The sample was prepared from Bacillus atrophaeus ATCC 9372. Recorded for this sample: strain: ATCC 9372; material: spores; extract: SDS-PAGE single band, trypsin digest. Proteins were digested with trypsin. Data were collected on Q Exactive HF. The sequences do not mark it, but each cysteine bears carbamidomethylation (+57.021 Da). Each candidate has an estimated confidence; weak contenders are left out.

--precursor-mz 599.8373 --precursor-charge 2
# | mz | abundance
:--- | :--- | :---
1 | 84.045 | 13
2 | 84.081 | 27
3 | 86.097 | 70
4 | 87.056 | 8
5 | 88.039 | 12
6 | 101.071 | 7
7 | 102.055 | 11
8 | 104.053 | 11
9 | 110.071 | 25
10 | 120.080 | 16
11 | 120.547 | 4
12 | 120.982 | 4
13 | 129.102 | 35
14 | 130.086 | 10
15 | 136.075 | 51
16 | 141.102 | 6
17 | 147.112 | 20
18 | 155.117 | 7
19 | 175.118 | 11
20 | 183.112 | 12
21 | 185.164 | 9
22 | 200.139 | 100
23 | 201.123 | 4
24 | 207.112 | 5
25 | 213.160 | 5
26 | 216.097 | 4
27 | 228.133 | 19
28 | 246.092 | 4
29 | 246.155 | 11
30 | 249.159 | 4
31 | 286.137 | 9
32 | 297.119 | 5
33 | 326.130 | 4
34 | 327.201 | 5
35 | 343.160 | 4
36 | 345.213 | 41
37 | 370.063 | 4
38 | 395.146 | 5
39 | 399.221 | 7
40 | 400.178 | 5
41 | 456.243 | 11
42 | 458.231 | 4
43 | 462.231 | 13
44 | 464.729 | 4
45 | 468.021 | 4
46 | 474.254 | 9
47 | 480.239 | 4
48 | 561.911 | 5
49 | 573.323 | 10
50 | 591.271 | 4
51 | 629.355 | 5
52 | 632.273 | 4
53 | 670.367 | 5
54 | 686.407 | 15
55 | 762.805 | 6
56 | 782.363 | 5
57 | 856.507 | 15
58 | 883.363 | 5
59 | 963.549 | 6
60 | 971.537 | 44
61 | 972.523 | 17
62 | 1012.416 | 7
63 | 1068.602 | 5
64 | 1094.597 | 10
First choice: NIDGLIVEPTK
Match confidence: 99%
Close rivals: n/a
Modified residues: none
Formula: C53H91N13O18
Monoisotopic mass: 1197.6605 Da
Mass error: -0.4 ppm
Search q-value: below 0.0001
Precursor neutral mass: 1197.660 Da
Order taken from the database: N1-I2, P9-T10
Peak assignments: 84.045 imm E-H2O, 84.081 imm K-NH3, 86.097 imm L/I, 87.056 a1, 88.039 imm D, 102.055 imm E, 129.102 y1-H2O, 130.086 y1-NH3, 147.112 y1, 185.164 internal-IV-CO, 200.139 a2, 213.160 internal-IV, 228.133 b2, 286.137 internal-IDG, 326.130 b3-NH3, 327.201 y3-H2O, 343.160 b3, 345.213 y3, 399.221 internal-IDGL, 400.178 b4, 456.243 y4-H2O, 474.254 y4, 573.323 y5, 686.407 y6, 856.507 y8, 971.537 y9